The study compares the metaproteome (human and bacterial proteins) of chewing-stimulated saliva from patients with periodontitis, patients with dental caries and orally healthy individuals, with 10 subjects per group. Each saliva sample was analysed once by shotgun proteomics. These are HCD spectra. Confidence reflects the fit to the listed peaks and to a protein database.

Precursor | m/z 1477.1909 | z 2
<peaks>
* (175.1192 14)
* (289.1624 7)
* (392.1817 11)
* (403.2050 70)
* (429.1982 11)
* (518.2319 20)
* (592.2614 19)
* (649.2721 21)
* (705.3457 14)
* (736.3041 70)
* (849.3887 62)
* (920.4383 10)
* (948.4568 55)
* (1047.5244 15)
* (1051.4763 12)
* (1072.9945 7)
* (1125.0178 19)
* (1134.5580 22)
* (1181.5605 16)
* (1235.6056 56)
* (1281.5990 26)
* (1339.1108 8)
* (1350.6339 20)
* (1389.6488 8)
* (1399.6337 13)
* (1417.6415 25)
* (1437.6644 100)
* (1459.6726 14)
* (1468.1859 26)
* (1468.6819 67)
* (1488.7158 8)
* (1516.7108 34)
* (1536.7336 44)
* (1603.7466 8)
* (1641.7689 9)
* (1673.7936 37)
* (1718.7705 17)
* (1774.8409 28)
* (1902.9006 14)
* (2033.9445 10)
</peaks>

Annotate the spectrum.
175.1192 y1+ +R; 289.1624 y2+ +N; 403.2050 y3+ +N; 518.2319 y4+ +D; 649.2721 y5+ +M; 736.3041 y6+ +S; 849.3887 y7+ +L; 948.4568 y8+ +V; 1047.5244 y9+ +V; 1134.5580 y10+ +S; 1235.6056 y11+ +T; 1350.6339 y12+ +D; 1437.6644 y13+ +S; 1536.7336 y14+ +V; 1673.7936 y15+ +H; 1774.8409 y16+ +T; 1902.9006 y17+ +Q; 2033.9445 y18+ +M; 1125.0178 y20++ +SQ; 1181.5605 y21++ +L; 1281.5990 y23++ +AE; 1339.1108 y24++ +D; 392.1817 b3+ +LYD; 592.2614 b5+ +AE; 705.3457 b6+ +L; 920.4383 b8+ +SQ; 1051.4763 b9+ +M; 1417.6415 b12+ +QTH; 1516.7108 b13+ +V; 1603.7466 b14+ +S; 1718.7705 b15+ +D; 1072.9945 y19-NH3++; 1399.6337 b12-H2O+; 1389.6488 a12+; 1488.7158 a13+; 1468.1859 precursor-H2O++; 1468.6819 precursor-NH3++; 429.1982 int DAEL

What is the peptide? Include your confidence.
LYDAELSQMQTHVSDTSVVLSMDNNR
ID confidence: 99%

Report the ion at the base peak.
The signal at m/z 1437.6644 corresponds to y13+, namely the last 13 residues (SDTSVVLSMDNNR), charge 1+.

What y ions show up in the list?
y1, y2, y3, y4, y5, y6, y7, y8, y9, y10, y11, y12, y13, y14, y15, y16, y17, y18, y20, y21, y23 and y24.

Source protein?
Keratin, type II cytoskeletal 4 (KRT4, P19013), residues 275 to 300.

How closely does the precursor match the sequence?
The calculated m/z is 1477.1869, so the error is +2.7 ppm.